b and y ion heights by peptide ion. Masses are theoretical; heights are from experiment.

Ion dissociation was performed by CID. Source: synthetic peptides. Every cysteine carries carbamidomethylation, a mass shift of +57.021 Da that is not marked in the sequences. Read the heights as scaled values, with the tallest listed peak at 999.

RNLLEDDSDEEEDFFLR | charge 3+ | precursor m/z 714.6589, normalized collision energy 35
249.1634 <3> <b4^2+> / 271.1513 <19> <b2> / 288.2030 <303> <y2> / 291.6736 <8> <y4^2+> / 371.1981 <8> <b6^2+> / 384.2354 <53> <b3> / 413.7083 <41> <y6^2+> / 428.7116 <19> <b7^2+> / 435.2714 <692> <y3> / 472.2276 <88> <b8^2+> /
478.2296 <71> <y7^2+> / 497.3195 <251> <b4> / 529.7411 <169> <b9^2+> / 542.7509 <73> <y8^2+> / 582.3398 <414> <y4> / 594.2624 <309> <b10^2+> / 600.2644 <88> <y9^2+> / 626.3621 <329> <b5> / 643.7804 <91> <y10^2+> / 658.7837 <999> <b11^2+> /
697.3668 <744> <y5> / 701.2939 <45> <y11^2+> / 741.3890 <111> <b6> / 758.8074 <97> <y12^2+> / 780.8184 <623> <b13^2+> / 823.3287 <78> <y13^2+> / 826.4094 <690> <y6> / 854.3527 <801> <b14^2+> / 856.4159 <160> <b7> / 879.8707 <32> <y14^2+> /
927.8868 <701> <b15^2+> / 936.4127 <18> <y15^2+> / 943.4479 <165> <b8> / 955.4520 <433> <y7> / 984.4289 <860> <b16^2+> / 1058.4749 <206> <b9> / 1084.4945 <105> <y8> / 1187.5175 <140> <b10> / 1199.5215 <45> <y9> / 1286.5536 <19> <y10> /
1316.5601 <48> <b11> / 1401.5804 <5> <y11> / 1445.6027 <1> <b12> / 1516.6074 <3> <y12> / 1560.6296 <5> <b13> / 1645.6500 <1> <y13> / 1707.6980 <2> <b14>

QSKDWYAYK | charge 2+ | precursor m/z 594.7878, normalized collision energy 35
216.0979 <64> <b2> / 230.1135 <6> <b4^2+> / 310.1761 <311> <y2> / 344.1928 <104> <b3> / 381.2133 <221> <y3> / 423.1951 <153> <y6^2+> / 440.2034 <58> <b7^2+> / 459.2198 <281> <b4> / 521.7350 <296> <b8^2+> / 544.2766 <358> <y4> /
730.3559 <999> <y5> / 808.3624 <76> <b6> / 845.3828 <587> <y6> / 879.3995 <107> <b7> / 973.4778 <215> <y7> / 1042.4629 <390> <b8> / 1060.5098 <68> <y8>

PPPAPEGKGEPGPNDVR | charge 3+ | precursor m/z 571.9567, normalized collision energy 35
175.1190 <12> <y1> / 195.1108 <18> <y3^2+> / 195.1128 <18> <b2> / 252.1323 <1> <y4^2+> / 274.1874 <444> <y2> / 292.1656 <2> <b3> / 300.6586 <6> <y5^2+> / 329.1694 <2> <y6^2+> / 363.2027 <52> <b4> / 377.6957 <108> <y7^2+> /
387.7109 <3> <b8^2+> / 389.2143 <3> <y3> / 416.2216 <3> <b9^2+> / 442.2170 <2> <y8^2+> / 460.2554 <3> <b5> / 470.7278 <1> <y9^2+> / 480.7429 <148> <b10^2+> / 503.2572 <2> <y4> / 529.2693 <8> <b11^2+> / 557.7800 <9> <b12^2+> /
563.2860 <68> <y11^2+> / 589.2980 <33> <b6> / 600.3100 <17> <y5> / 606.3064 <2> <b13^2+> / 627.8073 <7> <y12^2+> / 646.3195 <12> <b7> / 657.3315 <18> <y6> / 663.3279 <20> <b14^2+> / 676.3337 <109> <y13^2+> / 711.8522 <38> <y14^2+> /
720.8413 <999> <b15^2+> / 754.3842 <152> <y7> / 760.3786 <469> <y15^2+> / 770.3755 <11> <b16^2+> / 774.4145 <20> <b8> / 808.9050 <46> <y16^2+> / 831.4359 <3> <b9> / 883.4268 <5> <y8> / 940.4483 <24> <y9> / 960.4785 <62> <b10> /
1057.5312 <1> <b11> / 1114.5527 <1> <b12> / 1125.5647 <1> <y11> / 1211.6055 <1> <b13> / 1254.6073 <1> <y12> / 1351.6600 <1> <y13> / 1422.6971 <1> <y14>